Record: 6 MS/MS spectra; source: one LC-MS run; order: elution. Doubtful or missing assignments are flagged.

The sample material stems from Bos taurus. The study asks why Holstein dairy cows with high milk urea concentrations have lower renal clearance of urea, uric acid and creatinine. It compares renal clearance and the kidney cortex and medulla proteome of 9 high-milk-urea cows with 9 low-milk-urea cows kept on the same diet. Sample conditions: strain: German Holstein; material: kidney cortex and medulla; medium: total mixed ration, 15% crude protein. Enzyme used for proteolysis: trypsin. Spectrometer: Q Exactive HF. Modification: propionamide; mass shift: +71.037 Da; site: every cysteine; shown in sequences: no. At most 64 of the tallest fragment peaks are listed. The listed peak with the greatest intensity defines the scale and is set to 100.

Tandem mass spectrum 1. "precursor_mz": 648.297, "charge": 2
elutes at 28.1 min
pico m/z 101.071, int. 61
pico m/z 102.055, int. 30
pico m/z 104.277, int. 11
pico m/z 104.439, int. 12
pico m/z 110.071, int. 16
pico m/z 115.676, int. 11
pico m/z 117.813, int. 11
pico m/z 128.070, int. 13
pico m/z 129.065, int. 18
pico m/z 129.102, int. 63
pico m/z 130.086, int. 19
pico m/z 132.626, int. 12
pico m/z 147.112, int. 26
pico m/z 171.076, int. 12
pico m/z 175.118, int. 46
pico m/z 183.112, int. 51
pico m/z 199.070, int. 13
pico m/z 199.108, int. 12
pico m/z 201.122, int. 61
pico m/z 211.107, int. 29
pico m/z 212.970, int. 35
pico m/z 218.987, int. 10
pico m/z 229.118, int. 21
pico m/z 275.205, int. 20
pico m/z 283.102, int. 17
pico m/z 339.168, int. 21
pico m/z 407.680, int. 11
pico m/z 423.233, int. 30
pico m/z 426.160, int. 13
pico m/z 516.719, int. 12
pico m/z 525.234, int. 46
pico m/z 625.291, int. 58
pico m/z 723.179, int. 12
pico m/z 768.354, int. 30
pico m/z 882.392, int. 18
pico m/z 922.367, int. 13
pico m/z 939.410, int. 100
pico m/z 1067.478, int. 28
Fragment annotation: 101.071 (Q immonium), 102.055 (a1), 175.118 (y1), 201.122 (a2), 211.107 (b2-H2O), 229.118 (b2), 339.168 (b3-H2O), 423.233 (y3), 525.234 (y9-H2O 2+), 625.291 (y5), 768.354 (y6), 882.392 (y7), 939.410 (y8), 1067.478 (y9)
Top candidate: EVQGNE(me)SDTFR
Posterior probability: 90%
Modifications: methylation on E6
Chemical formula: C53H82N16O22
Theoretical neutral mass: 1294.5790 Da
Source protein: Villin-1 (VIL1, Q3SZP7)

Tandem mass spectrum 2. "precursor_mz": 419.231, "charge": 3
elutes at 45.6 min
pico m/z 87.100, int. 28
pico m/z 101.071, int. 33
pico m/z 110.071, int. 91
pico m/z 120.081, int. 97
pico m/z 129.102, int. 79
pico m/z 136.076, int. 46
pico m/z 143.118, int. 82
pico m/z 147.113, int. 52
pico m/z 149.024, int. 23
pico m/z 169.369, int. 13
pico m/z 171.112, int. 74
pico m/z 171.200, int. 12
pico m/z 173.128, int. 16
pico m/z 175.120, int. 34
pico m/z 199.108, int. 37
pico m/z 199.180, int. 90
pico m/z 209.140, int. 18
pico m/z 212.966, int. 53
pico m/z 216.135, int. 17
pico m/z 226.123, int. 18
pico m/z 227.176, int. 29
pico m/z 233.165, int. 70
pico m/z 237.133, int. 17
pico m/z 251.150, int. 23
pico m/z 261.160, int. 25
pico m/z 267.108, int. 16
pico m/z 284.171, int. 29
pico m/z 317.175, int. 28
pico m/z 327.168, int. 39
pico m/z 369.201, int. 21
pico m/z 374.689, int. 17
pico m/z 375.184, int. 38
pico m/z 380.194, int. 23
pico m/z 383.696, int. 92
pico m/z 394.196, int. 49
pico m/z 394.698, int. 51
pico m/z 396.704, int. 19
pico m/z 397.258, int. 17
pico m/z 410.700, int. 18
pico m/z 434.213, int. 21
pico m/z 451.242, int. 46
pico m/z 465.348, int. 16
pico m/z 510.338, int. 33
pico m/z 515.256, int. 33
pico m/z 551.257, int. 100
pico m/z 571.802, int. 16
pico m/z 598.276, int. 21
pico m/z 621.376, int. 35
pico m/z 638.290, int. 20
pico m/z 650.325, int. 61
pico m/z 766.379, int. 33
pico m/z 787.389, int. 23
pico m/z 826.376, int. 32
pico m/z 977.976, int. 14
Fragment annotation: 110.071 (H immonium), 175.120 (y1), 199.180 (a2), 227.176 (b2), 380.194 (int. LEH), 394.196 (y6 2+), 515.256 (y8 2+), 551.257 (y4), 571.802 (y9 2+), 650.325 (y5), 787.389 (y6)
Top candidate: IILEHVSAW(diox)R
Posterior probability: 85%
Modifications: dioxidation on W9
Chemical formula: C57H90N16O16
Theoretical neutral mass: 1254.6721 Da
Source protein: COMM domain-containing protein 9 (COMMD9, Q2TBN5)

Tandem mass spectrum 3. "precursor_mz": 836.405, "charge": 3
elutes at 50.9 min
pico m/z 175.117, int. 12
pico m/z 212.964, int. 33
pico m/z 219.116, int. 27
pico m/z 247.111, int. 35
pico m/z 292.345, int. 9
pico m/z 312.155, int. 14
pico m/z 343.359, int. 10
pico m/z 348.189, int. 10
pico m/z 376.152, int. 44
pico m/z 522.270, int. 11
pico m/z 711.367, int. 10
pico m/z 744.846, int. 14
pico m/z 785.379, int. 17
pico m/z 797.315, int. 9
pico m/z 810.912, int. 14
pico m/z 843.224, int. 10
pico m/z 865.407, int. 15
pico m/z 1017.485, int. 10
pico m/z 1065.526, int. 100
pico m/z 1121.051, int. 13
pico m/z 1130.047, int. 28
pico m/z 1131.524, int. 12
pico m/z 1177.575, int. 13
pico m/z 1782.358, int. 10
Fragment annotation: 175.117 (y1), 219.116 (a2), 247.111 (b2), 312.155 (b3-CH4SO), 376.152 (b3), 522.270 (y4), 1065.526 (y19 2+), 1121.051 (y20-H2O 2+), 1130.047 (y20 2+)
Top candidate: M(ox)VEPENAVTVTALRPEDDYSPR isolated at M+2
Posterior probability: 60%

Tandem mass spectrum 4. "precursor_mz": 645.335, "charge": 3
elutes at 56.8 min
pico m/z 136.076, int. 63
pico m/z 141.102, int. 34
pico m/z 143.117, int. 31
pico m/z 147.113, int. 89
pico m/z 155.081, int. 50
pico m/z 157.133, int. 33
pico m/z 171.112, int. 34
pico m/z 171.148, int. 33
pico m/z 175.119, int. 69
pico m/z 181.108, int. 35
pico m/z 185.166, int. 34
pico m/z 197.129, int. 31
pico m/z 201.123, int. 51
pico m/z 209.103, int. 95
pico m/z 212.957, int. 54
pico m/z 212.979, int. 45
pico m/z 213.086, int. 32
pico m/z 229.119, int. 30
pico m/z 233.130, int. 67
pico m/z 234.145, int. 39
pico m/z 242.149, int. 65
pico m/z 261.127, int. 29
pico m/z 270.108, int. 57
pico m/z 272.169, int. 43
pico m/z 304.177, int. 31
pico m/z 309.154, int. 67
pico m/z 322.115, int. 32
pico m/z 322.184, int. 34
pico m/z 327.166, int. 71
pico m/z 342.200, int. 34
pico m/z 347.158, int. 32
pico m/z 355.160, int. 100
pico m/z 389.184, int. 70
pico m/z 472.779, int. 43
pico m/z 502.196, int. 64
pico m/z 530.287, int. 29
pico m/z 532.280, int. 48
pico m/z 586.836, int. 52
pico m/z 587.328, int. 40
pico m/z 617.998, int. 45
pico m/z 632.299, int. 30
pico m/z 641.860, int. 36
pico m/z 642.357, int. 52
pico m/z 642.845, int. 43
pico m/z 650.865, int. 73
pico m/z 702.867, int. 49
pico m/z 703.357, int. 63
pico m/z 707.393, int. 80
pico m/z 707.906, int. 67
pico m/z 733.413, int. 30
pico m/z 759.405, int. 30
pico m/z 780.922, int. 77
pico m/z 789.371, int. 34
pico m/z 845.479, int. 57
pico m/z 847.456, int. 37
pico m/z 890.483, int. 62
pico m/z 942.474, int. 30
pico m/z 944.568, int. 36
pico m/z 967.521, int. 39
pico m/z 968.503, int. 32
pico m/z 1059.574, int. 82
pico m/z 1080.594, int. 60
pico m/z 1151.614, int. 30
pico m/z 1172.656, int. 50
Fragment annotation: 147.113 (y1), 355.160 (b4-H2O), 389.184 (int. M(ox)LQ), 472.779 (y9 2+), 502.196 (b5-H2O), 530.287 (y10 2+), 586.836 (y11 2+), 641.860 (y12-H2O 2+), 642.357 (y12-NH3 2+), 650.865 (y12 2+), 707.393 (y13 2+), 780.922 (y14 2+), 845.479 (y8), 944.568 (y9), 1059.574 (y10), 1172.656 (y11)
Top candidate: EGSVM(ox)LQIDVDTVRGGLK isolated at M+1
Posterior probability: 85%
Modifications: oxidation on M5
Chemical formula: C81H141N23O29S
Theoretical neutral mass: 1931.9986 Da
Source protein: Methanethiol oxidase (SELENBP1, Q2KJ32)

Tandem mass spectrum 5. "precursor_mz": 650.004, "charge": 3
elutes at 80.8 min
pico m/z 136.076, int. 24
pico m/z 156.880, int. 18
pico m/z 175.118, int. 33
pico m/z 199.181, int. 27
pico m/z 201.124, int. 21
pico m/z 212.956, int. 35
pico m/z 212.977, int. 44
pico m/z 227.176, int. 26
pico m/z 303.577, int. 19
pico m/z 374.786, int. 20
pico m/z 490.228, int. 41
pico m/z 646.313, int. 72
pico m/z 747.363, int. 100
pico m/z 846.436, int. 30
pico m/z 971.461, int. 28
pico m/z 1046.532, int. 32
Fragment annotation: 175.118 (y1), 199.181 (a2), 201.124 (int. SI), 227.176 (b2), 490.228 (y4), 646.313 (y6), 747.363 (y7), 846.436 (y8), 1046.532 (y10)
Top candidate: ILLDDNFASIVTGVEEGR
Posterior probability: 90%
Modifications: none
Chemical formula: C85H138N22O30
Theoretical neutral mass: 1946.9949 Da

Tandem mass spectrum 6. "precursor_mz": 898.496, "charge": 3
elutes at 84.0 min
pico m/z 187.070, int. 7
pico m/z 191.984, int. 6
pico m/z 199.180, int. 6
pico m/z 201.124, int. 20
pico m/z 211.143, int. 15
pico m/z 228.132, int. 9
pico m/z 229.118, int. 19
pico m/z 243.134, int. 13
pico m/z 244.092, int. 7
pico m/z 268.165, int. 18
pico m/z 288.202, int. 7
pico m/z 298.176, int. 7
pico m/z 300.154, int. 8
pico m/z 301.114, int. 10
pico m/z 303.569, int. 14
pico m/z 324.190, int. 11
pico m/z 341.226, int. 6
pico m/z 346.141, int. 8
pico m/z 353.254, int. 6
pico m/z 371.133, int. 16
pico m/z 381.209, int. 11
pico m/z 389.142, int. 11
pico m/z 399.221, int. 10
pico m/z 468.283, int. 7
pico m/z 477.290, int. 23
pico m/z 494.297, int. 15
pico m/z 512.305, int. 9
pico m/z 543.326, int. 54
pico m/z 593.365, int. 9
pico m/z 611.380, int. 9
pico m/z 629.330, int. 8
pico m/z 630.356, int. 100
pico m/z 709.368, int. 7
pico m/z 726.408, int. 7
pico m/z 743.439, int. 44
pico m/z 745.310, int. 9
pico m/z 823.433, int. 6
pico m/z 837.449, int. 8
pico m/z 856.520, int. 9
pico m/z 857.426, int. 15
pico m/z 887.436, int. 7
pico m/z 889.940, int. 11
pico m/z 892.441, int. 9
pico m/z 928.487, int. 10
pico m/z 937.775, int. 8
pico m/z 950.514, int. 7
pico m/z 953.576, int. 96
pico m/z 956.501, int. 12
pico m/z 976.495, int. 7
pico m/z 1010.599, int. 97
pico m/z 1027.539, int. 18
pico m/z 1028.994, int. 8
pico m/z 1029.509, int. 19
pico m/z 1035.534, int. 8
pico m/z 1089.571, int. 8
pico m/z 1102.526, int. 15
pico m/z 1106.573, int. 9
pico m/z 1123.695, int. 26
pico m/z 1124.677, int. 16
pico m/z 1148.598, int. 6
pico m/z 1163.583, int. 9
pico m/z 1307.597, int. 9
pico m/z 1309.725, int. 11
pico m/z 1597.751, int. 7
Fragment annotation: 187.070 (int. GE), 201.124 (a2), 211.143 (int. PL), 229.118 (b2), 243.134 (int. LE), 244.092 (int. EN), 268.165 (int. LGP), 288.202 (y2), 298.176 (int. LSP), 300.154 (int. GEL), 301.114 (int. ENG), 324.190 (b3-H2O), 346.141 (int. VDM), 381.209 (b4-H2O), 399.221 (b4), 468.283 (y9-H2O 2+), 477.290 (y9 2+), 494.297 (b5-H2O), 512.305 (b5), 543.326 (y5), 593.365 (b6-H2O), 611.380 (b6), 630.356 (y6), 726.408 (b7), 743.439 (y7), 856.520 (y8), 953.576 (y9), 956.501 (b9), 1010.599 (y10), 1027.539 (b10), 1123.695 (y11), 1309.725 (y13)
Top candidate: EVLGLVDMVALENGELGPLLSPGTLR isolated at M+1
Posterior probability: 90%
Competing matches: EVLGLVDMVALEN(deam)GELGPLLSPGTLR (10%)
The extra dalton could be deamidation or an isotope peak.
Modifications: none
Chemical formula: C119H202N30O38S
Theoretical neutral mass: 2691.4517 Da
Source protein: RNA-directed DNA polymerase (EXOC3L2, A0AAA9RVT1)